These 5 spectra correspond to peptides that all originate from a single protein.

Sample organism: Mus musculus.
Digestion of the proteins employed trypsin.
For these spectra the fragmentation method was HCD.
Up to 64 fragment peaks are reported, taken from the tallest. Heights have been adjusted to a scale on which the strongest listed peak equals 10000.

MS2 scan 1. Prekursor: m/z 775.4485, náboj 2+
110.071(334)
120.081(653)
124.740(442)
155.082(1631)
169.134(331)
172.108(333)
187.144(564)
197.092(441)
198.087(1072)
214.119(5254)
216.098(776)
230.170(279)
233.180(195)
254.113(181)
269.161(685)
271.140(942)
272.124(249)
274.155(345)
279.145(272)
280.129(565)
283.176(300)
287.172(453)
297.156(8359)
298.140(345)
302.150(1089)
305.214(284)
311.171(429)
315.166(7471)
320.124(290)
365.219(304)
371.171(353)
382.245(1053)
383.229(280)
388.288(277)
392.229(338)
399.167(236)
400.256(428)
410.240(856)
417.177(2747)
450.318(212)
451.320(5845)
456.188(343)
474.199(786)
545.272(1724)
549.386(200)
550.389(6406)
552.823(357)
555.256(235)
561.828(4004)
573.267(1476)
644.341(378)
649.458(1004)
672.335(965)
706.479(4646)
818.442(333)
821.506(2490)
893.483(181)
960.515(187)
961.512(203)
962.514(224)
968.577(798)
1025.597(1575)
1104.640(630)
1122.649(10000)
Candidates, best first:
- VNTIPGFDGVVK(+304.21) (very strong)
Ions assigned:
451.320	y1
550.389	y2
649.458	y3
706.479	y4
821.506	y5
968.577	y6
1025.597	y7
1122.649	y8
561.828	y8++
214.119	b2
315.166	b3
1104.640	y8-H2O
552.823	y8-H2O++
197.092	b2-NH3
297.156	b3-H2O
298.140	b3-NH3
410.240	b4-H2O
287.172	a3
155.082	internal PG
198.087	internal NT-H2O
216.098	internal NT
272.124	internal DGV
302.150	internal PGF
320.124	internal GFD
417.177	internal PGFD
474.199	internal PGFDG
573.267	internal PGFDGV
120.081	imm(F)
305.214	intact tag

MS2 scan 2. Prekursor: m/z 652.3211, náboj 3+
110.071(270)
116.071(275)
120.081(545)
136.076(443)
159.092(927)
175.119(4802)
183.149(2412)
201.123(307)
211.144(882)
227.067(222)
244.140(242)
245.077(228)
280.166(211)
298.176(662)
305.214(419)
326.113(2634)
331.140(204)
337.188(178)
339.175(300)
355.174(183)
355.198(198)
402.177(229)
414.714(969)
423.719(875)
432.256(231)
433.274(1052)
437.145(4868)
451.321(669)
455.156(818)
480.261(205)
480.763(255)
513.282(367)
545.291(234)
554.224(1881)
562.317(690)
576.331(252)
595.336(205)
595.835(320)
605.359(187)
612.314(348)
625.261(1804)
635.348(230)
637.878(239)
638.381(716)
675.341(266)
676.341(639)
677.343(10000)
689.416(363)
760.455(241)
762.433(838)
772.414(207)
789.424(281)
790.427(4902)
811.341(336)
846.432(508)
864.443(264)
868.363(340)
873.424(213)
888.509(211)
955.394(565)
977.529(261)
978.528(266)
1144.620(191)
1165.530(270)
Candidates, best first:
- (+304.21)-QEDIPISGWAVEC(+47.98)R (strong)
Ions assigned:
175.119	y1
326.113	y2
455.156	y3
554.224	y4
625.261	y5
811.341	y6
868.363	y7
955.394	y8
1165.530	y10
433.274	b1
562.317	b2
677.343	b3
790.427	b4
1144.620	b8
437.145	y3-H2O
545.291	b2-NH3
772.414	b4-H2O
762.433	a4
183.149	internal IP-CO
201.123	internal IS
211.144	internal IP
227.067	internal ED-H2O
245.077	internal ED
280.166	internal PIS-H2O
298.176	internal PIS
331.140	internal SGW
355.198	internal PISG
402.177	internal SGWA
612.314	internal PISGWA
159.092	imm(W)
305.214	intact tag

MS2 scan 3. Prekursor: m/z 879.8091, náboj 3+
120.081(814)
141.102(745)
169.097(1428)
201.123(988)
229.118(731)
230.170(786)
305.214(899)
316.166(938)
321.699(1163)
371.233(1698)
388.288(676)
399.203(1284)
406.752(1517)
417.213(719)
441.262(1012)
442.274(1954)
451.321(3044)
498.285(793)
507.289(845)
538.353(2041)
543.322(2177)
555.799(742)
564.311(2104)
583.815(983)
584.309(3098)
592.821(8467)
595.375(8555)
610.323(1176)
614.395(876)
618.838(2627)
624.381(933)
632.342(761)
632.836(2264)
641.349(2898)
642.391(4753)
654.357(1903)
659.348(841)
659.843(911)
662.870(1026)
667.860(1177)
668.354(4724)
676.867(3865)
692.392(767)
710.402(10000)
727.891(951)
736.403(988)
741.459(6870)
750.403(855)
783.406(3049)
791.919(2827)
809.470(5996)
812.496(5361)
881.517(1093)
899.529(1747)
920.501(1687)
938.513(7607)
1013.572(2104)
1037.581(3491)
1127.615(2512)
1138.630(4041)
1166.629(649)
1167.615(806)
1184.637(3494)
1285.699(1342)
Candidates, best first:
- (+304.21)-HTVVASNNGPAFTVEVDGSK(+304.21) (very strong)
Ions assigned:
451.321	y1
538.353	y2
595.375	y3
710.402	y4
809.470	y5
938.513	y6
1037.581	y7
1138.630	y8
1285.699	y9
442.274	b1
543.322	b2
642.391	b3
321.699	b3++
741.459	b4
371.233	b4++
812.496	b5
406.752	b5++
899.529	b6
1013.572	b7
507.289	b7++
1127.615	b8
564.311	b8++
1184.637	b9
592.821	b9++
641.349	b10++
676.867	b11++
750.403	b12++
692.392	y4-H2O
920.501	y6-H2O
624.381	b3-H2O
881.517	b6-H2O
441.262	b6-H2O++
498.285	b7-H2O++
555.799	b8-NH3++
1166.629	b9-H2O
1167.615	b9-NH3
583.815	b9-H2O++
584.309	b9-NH3++
632.342	b10-H2O++
632.836	b10-NH3++
667.860	b11-H2O++
668.354	b11-NH3++
791.919	b13-H2O++
614.395	a3
141.102	internal PA-CO
169.097	internal PA
201.123	internal TV
229.118	internal VE
316.166	internal PAF
417.213	internal PAFT
120.081	imm(F)
305.214	intact tag

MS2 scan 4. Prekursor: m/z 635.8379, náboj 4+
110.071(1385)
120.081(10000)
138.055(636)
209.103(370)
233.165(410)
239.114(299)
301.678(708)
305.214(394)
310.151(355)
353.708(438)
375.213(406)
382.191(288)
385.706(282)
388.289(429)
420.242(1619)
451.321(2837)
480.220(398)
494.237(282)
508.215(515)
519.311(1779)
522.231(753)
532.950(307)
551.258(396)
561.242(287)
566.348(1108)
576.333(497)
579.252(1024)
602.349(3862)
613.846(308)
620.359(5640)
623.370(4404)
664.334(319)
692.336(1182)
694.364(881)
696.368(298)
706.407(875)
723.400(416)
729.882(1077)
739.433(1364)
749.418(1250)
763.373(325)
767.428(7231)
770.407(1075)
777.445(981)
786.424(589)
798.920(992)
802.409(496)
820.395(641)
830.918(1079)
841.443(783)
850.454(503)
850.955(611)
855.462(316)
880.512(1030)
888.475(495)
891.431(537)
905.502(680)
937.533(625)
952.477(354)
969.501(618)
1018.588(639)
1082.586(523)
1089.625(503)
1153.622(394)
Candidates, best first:
- (+304.21)-DVTFIGPDTHAIQAM(+15.99)GDK(+304.21) (very strong)
Ions assigned:
451.321	y1
566.348	y2
623.370	y3
770.407	y4
385.706	y4++
841.443	y5
969.501	y6
1082.586	y7
1153.622	y8
696.368	y10++
802.409	y12++
830.918	y13++
420.242	b1
519.311	b2
620.359	b3
767.428	b4
880.512	b5
937.533	b6
694.364	b10++
729.882	b11++
786.424	b12++
850.454	b13++
706.407	y4-CH4SO
353.708	y4-CH4SO++
777.445	y5-CH4SO
905.502	y6-CH4SO
952.477	y6-NH3
1018.588	y7-CH4SO
1089.625	y8-CH4SO
798.920	y13-CH4SO++
602.349	b3-H2O
749.418	b4-H2O
739.433	a4
209.103	internal HA
239.114	internal TH
310.151	internal THA
522.231	internal PDTHA
110.071	imm(H)
120.081	imm(F)
305.214	intact tag
850.955	b13++ 13C

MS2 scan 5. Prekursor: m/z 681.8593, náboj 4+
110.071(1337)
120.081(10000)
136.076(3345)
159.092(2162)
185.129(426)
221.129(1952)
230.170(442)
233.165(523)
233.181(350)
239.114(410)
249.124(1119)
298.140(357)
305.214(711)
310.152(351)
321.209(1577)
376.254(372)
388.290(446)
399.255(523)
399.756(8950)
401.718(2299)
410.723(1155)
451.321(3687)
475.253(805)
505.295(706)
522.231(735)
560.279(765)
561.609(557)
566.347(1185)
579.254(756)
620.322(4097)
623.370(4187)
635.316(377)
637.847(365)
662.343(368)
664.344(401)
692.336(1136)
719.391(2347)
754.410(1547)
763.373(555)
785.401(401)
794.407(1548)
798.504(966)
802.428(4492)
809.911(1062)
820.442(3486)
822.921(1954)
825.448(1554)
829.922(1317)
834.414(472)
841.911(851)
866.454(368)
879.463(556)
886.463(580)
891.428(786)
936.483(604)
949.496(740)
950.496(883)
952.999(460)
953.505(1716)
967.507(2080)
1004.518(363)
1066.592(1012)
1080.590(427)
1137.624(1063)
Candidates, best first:
- (+304.21)-AEDVTFIGPDTHAIQAMGDK(+304.21) (very strong)
Ions assigned:
451.321	y1
566.347	y2
623.370	y3
754.410	y4
825.448	y5
953.505	y6
1066.592	y7
637.847	y9++
822.921	y13++
879.463	y14++
952.999	y15++
376.254	b1
505.295	b2
620.322	b3
719.391	b4
820.442	b5
967.507	b6
1080.590	b7
794.407	b12++
829.922	b13++
886.463	b14++
950.496	b15++
936.483	y6-NH3
802.428	b5-H2O
949.496	b6-H2O
785.401	b12-H2O++
185.129	internal AI
221.129	internal TF-CO
239.114	internal TH
249.124	internal TF
310.152	internal THA
522.231	internal PDTHA
635.316	internal PDTHAI
110.071	imm(H)
120.081	imm(F)
305.214	intact tag

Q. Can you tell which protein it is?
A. Propionyl-CoA carboxylase alpha chain, mitochondrial (Pcca, Q91ZA3).

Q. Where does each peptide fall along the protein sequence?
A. AEDVTFIGPDTHAIQAMGDK (154-173), DVTFIGPDTHAIQAMGDK (156-173), VNTIPGFDGVVK (185-196), QEDIPISGWAVECR (382-395), HTVVASNNGPAFTVEVDGSK (566-585).

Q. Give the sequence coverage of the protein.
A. Coverage 9% (66/724 residues).